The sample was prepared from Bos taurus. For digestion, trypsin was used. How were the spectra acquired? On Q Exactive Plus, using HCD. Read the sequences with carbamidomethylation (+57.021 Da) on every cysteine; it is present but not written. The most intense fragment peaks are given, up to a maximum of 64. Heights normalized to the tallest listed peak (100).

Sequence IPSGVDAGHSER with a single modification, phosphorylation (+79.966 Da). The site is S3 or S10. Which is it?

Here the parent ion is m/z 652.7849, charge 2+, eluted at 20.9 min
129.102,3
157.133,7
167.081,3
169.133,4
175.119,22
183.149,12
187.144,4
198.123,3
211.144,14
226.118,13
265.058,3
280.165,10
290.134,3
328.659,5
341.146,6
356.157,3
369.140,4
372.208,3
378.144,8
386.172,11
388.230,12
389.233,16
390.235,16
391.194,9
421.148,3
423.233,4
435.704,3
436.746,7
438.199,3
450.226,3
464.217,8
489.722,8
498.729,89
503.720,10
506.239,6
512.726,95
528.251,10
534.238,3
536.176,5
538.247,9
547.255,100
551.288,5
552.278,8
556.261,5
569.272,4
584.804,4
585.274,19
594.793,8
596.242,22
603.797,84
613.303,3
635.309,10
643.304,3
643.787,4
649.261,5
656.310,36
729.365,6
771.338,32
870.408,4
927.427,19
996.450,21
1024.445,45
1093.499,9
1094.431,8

The modification is located at S3, i.e. IPS[Phospho]GVDAGHSER. A modification at S3 accounts for y5 at 585.274, y6 at 656.310 and y7 at 771.338, whereas one at S10 does not.

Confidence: high, 99%
Fragment assignments:
175.119,y1 +R
391.194,y3 +SE
528.251,y4 +H
585.274,y5 +G
656.310,y6 +A
328.659,y6^2
771.338,y7 +D
386.172,y7^2
870.408,y8 +V
435.704,y8^2
927.427,y9 +G
464.217,y9^2
1094.431,y10 +S[Phospho]
596.242,y11^2 +P
211.144,b2 +IP
378.144,b3 +S[Phospho]
534.238,b5 +GV
649.261,b6 +D
996.450,y10-H3PO4
498.729,y10-H3PO4^2
1093.499,y11-H3PO4
547.255,y11-H3PO4^2
280.165,b3-H3PO4
551.288,b6-H3PO4
183.149,a2
506.239,a5
603.797,precursor-H3PO4^2
643.787,precursor-H2O^2
265.058,int(PS[Phospho])
421.148,int(PS[Phospho]GV)
536.176,int(PS[Phospho]GVD)